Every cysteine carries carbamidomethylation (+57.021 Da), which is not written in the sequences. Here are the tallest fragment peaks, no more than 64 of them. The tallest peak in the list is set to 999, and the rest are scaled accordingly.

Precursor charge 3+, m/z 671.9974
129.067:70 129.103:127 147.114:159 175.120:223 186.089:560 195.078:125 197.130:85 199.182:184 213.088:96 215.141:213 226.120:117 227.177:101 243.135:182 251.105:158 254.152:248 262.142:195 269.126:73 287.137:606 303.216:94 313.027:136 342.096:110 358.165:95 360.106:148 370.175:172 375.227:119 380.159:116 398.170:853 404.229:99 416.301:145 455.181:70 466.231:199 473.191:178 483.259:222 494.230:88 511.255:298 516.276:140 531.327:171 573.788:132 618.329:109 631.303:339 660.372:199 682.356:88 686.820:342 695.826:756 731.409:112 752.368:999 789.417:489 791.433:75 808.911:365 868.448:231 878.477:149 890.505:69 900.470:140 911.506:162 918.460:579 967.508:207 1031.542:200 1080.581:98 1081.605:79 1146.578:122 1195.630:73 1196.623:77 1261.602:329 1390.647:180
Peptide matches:
1. [-17.0265]-QTGQIIEDDLEEEDIKR, high, 99%
Mods: cyclisation to pyroglutamate on the N-terminus; Calculated mass: 2012.9538 Da; Precursor error: +8.2 ppm; Matched intensity: 75%; Bond coverage: 14 of 16; From protein: Coiled-coil domain-containing protein 82 (CCDC82, Q8N4S0); Taxon: Homo sapiens; Precursor neutral mass: 2012.970 Da
What each peak is: y1 +R 175.120, y2 +K 303.216, y3 +I 416.301, y4 +D 531.327, y5 +E 660.372, y6 +E 789.417, y7 +E 918.460, y8 +L 1031.542, y8(2+) 516.276, y9 +D 1146.578, y9(2+) 573.788, y10 +D 1261.602, y10(2+) 631.303, y11 +E 1390.647, y11(2+) 695.826, y12(2+) +I 752.368, y13(2+) +I 808.911, b2 +[-17.0265]-QT 213.088, b4 +GQ 398.170, b5 +I 511.255, y11-H2O(2+) 686.820, b2-H2O 195.078, b4-H2O 380.159, b5-NH3 494.230, a4 370.175, a5 483.259, internal-GQ 186.089, internal-II-CO 199.182, internal-IE-CO 215.141, internal-II 227.177, internal-IE 243.135, internal-TGQ-H2O 269.126, internal-TGQ 287.137, internal-EDD-H2O 342.096, internal-IED 358.165, internal-EDD 360.106, internal-IEDD 473.191

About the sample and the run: The sample derives from Homo sapiens. Proteins were proteolysed with trypsin. Precursors were fragmented using HCD.